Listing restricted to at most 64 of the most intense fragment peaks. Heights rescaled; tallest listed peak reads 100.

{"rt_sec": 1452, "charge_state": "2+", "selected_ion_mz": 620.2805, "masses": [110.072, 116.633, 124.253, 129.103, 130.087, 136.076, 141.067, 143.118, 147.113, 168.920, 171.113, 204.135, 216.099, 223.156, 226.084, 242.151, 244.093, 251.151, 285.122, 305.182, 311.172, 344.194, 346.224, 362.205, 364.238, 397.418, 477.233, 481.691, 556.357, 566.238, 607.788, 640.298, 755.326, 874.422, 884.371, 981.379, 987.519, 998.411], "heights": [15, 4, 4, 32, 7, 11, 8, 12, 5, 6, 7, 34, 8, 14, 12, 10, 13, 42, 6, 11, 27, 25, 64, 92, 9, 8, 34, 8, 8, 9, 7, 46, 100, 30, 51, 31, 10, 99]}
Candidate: AGINEDYDGTGK, 99%
Molecular formula: C51H78N14O22
Calculated monoisotopic mass: 1238.5415 Da
Precursor mass error: +4.0 ppm
Cleavages seen: 9 of 11
Organism: Homo sapiens
Precursor neutral mass: 1238.546 Da
Ions assigned: y1-H2O 129.10; y1-NH3 130.09; Y immonium 136.08; int GI-CO 143.12; y1 147.11; int GI 171.11; y2 204.14; int GTG 216.10; int NE-H2O 226.08; b3 242.15; int NE 244.09; y3 305.18; y4-H2O 344.19; y4 362.21; y5 477.23; y6 640.30; y7 755.33; y8 884.37; y9-NH3 981.38; y9 998.41

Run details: The specimen is from Homo sapiens. MS2 fragmentation method: HCD.